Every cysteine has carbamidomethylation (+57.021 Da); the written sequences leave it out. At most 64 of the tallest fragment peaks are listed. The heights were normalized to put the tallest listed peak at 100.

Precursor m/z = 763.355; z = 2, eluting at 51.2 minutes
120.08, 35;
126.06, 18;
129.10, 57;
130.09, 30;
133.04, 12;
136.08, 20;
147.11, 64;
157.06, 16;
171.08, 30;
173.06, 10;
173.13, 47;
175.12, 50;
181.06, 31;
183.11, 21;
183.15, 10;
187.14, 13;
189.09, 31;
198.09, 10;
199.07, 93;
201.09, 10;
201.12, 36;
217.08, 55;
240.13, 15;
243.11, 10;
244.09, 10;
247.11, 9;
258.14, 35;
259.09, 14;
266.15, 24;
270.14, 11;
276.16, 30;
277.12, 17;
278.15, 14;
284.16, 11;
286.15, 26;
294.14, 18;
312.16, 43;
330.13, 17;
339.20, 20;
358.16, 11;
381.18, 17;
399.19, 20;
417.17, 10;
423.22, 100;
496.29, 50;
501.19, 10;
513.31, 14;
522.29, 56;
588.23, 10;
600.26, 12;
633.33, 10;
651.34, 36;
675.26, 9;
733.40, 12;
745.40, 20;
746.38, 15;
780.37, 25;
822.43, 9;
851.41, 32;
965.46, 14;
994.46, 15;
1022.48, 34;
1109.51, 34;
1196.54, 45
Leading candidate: ESLSSGNAEEVFEK
ID confidence: 99%
PTMs: none
Chemical formula: C64H100N16O27
Calculated mass: 1524.6944 Da
Cleavages seen: 12 of 13
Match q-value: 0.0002
Source protein: Aldehyde oxidase and xanthine dehydrogenase family protein (TDE_0726, Q73PS0)
Location: 127-140
Residues whose order the peaks leave open: E1-S2
Peak annotations:
423.22 → y3
199.07 → b2-18
147.11 → y1
129.10 → y1-18
522.29 → y4
217.08 → b2
173.13 → SL-28 internal
1196.54 → y11
312.16 → b3-18
651.34 → y5
201.12 → SL internal
258.14 → y2-18
120.08 → imm. F
1109.51 → y10
1022.48 → y9
851.41 → y7
189.09 → a2
276.16 → y2
130.09 → y1-17
780.37 → y6
183.11 → SL-18 internal
399.19 → b4-18
277.12 → FE internal
965.46 → y8
259.09 → EE internal
358.16 → EEV internal
633.33 → y5-18
201.09 → AE internal

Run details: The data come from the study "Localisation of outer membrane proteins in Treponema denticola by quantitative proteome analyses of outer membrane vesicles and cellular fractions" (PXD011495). Sample from Treponema denticola ATCC 35405. The peptides result from digestion with trypsin. Instrument of acquisition: Q Exactive.